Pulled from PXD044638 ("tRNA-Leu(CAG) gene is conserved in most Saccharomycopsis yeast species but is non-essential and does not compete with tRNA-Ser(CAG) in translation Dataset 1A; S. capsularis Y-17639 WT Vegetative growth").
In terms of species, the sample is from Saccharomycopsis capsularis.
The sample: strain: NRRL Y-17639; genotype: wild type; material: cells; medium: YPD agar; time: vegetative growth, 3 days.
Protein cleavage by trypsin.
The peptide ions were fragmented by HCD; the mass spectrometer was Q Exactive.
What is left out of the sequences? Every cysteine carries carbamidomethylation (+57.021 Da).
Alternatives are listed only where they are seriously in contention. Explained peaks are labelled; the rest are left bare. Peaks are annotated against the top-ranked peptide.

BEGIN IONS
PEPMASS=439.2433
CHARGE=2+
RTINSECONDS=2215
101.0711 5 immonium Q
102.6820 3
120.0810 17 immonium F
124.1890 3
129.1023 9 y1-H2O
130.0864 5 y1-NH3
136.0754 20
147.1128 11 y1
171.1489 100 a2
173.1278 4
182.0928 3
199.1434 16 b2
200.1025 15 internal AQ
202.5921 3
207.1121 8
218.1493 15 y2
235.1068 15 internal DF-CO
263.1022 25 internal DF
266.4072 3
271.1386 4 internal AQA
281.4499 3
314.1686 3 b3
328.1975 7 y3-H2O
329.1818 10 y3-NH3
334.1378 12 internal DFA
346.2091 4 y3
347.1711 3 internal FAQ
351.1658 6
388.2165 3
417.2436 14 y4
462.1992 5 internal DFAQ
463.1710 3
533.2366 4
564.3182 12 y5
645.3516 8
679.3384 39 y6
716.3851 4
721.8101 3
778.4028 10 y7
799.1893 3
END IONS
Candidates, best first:
* VVDFAQAK, 0.99
Elemental formula: C40H64N10O12; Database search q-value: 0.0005; From protein: Rab family GTPase (DASC09_058000, A0AAV5QVB4); Residues: 130-137; Residues whose order the peaks leave open: none